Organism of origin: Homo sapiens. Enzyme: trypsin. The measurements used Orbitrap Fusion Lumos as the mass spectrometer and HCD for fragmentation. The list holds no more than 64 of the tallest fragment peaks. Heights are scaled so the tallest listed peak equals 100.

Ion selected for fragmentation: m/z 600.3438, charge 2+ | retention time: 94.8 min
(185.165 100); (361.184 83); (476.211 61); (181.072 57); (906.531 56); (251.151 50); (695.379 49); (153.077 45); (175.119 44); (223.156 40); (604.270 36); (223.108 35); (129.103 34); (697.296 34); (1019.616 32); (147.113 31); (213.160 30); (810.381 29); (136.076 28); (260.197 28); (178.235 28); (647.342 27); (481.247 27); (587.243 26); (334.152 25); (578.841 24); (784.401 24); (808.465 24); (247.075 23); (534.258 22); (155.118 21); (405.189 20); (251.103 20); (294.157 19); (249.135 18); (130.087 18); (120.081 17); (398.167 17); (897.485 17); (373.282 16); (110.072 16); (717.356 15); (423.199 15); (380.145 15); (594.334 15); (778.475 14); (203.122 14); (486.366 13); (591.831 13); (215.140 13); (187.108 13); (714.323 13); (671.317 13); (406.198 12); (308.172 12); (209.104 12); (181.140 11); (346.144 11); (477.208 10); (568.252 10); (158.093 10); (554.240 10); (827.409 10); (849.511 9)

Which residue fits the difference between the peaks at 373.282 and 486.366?
gap=113.084; residue=leucine or isoleucine (L/I); residue mass=113.084

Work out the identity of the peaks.
y1 at 147.11 | y2 at 260.20 | y3 at 373.28 | y4 at 486.37 | y6 at 778.48 | y7 at 849.51 | y8 at 906.53 | y9 at 1019.62 | b1 at 181.07 | b2 at 294.16 | b6 at 714.32 | b7 at 827.41 | y1-H2O at 129.10 | y1-NH3 at 130.09 | a1 at 153.08 | p-NH3(2+) at 591.83 | internal YEL at 406.20 | imm H at 110.07 | imm Y at 136.08

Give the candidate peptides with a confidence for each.
- [Carbamyl]-HLGAYELLLK | 90%